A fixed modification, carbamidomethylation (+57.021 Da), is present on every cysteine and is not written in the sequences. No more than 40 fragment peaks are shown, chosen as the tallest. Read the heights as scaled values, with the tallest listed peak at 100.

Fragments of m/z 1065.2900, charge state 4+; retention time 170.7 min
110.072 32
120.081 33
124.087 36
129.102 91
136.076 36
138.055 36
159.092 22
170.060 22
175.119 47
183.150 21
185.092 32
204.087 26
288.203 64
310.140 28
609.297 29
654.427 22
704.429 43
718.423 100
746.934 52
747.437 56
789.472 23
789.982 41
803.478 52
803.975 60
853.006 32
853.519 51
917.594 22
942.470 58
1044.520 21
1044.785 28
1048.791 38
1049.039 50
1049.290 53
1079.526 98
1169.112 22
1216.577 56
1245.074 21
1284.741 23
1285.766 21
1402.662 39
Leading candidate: RGILTLKYPMEHGIITNWDDMEKIWHHTFYNELR picked at isotope +1 [60%] or other [40%]
Measured neutral mass: 4257.131 Da (M+1 peak)
Peak assignments:
  175.119 y1
  288.203 y2
  942.470 y7
  1079.526 y8
  1216.577 y9
  1402.662 y10
  654.427 b6
  110.072 Imm-H
  120.081 Imm-F
  136.076 Imm-Y
  159.092 Imm-W

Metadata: Species sampled: Homo sapiens. The sample: material: primary fibroblasts; treatment: interleukin 1-beta; extract: cytoplasmic fraction; method: Q Exactive, data-dependent, label-free. The digesting enzyme was trypsin. MS2 fragmentation method: HCD.